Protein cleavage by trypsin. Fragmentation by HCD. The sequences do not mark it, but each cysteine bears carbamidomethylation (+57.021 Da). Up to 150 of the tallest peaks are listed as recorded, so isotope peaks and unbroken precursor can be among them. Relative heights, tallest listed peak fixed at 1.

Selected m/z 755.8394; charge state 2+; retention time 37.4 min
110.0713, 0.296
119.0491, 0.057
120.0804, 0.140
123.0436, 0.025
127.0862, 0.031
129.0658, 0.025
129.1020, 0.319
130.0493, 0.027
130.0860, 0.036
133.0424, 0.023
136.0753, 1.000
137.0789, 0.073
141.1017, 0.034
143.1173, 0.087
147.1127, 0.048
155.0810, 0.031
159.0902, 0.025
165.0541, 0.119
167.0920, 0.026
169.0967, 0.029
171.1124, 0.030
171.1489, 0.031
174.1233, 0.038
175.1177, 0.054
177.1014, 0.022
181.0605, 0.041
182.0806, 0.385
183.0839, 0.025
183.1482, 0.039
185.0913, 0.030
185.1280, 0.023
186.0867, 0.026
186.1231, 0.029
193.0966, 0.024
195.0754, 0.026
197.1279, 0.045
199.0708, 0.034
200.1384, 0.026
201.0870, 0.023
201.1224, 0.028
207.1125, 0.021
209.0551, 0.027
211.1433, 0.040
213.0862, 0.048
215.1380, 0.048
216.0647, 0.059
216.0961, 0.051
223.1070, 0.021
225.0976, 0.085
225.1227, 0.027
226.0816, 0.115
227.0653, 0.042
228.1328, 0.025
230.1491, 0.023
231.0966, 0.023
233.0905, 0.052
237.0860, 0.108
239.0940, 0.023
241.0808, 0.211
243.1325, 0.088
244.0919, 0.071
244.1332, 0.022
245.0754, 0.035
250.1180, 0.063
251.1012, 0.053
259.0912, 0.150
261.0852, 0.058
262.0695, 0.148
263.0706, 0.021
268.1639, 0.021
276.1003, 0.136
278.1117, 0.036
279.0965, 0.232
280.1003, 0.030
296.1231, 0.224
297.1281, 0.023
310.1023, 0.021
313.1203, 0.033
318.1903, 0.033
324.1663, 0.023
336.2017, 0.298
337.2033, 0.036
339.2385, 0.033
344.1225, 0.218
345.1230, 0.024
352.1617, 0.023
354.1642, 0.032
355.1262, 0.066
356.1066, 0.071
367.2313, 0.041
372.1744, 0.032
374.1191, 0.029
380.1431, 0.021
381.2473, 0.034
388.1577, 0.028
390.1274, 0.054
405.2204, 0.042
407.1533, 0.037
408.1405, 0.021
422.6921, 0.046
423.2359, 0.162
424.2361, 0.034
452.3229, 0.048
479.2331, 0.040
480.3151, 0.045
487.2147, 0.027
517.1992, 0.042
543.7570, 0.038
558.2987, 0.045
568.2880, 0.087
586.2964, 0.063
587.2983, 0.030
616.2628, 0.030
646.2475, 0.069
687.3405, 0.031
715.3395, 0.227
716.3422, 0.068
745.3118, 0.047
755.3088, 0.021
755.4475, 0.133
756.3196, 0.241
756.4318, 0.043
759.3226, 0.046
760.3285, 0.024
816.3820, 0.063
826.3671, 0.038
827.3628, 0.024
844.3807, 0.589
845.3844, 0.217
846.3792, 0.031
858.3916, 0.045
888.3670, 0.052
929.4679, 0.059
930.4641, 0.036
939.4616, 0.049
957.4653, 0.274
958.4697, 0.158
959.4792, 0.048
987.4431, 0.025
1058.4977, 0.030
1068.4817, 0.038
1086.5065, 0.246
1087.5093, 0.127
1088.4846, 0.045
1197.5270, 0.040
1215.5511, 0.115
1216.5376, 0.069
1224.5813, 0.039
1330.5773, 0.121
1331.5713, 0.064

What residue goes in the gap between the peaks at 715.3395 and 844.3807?
The peaks are 129.0412 apart, matching glutamate (E) with residue mass 129.0426.

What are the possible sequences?
VVHSYEELEENY
How sure: near certain, 99%
Other candidates: none

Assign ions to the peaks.
- 110.0713: immonium H
- 136.0753: immonium Y
- 137.0789: immonium Y isotope
- 171.1489: a2
- 182.0806: y1
- 183.0839: y1 isotope
- 215.1380: internal EL-CO
- 216.0961: internal EN-CO
- 223.1070: internal SY-CO
- 225.0976: internal HS
- 225.1227: internal EL-H2O
- 226.0816: internal EN-H2O
- 231.0966: internal EE-CO
- 233.0905: internal SY-H2O
- 241.0808: internal EE-H2O
- 243.1325: internal EL
- 244.0919: internal EN
- 244.1332: internal EL isotope
- 251.1012: internal SY
- 259.0912: internal EE
- 278.1117: y2-H2O
- 279.0965: y2-NH3
- 280.1003: y2-NH3 isotope
- 296.1231: y2
- 297.1281: y2 isotope
- 318.1903: b3-H2O
- 324.1663: internal VHS
- 336.2017: b3
- 337.2033: b3 isotope
- 354.1642: internal EEL-H2O
- 372.1744: internal EEL
- 380.1431: internal SYE
- 388.1577: internal HSY
- 405.2204: b4-H2O
- 407.1533: y3-H2O
- 408.1405: y3-NH3
- 422.6921: b7^2
- 423.2359: b4
- 424.2361: b4 isotope
- 479.2331: b8^2
- 517.1992: internal HSYE
- 543.7570: b9^2
- 558.2987: a5
- 568.2880: b5-H2O
- 586.2964: b5
- 587.2983: b5 isotope
- 687.3405: a6
- 715.3395: b6
- 716.3422: b6 isotope
- 816.3820: a7
- 826.3671: b7-H2O
- 844.3807: b7
- 845.3844: b7 isotope
- 929.4679: a8
- 930.4641: a8 isotope
- 939.4616: b8-H2O
- 957.4653: b8
- 958.4697: b8 isotope
- 959.4792: b8 2nd isotope
- 1086.5065: b9
- 1087.5093: b9 isotope
- 1215.5511: b10

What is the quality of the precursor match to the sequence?
The error is +1.3 ppm, given a calculated m/z of 755.8385.

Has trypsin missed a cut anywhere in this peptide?
Missed cleavages: none.

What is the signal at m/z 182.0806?
What appears at m/z 182.0806 is y1, namely the last residue (Y), charge 1+.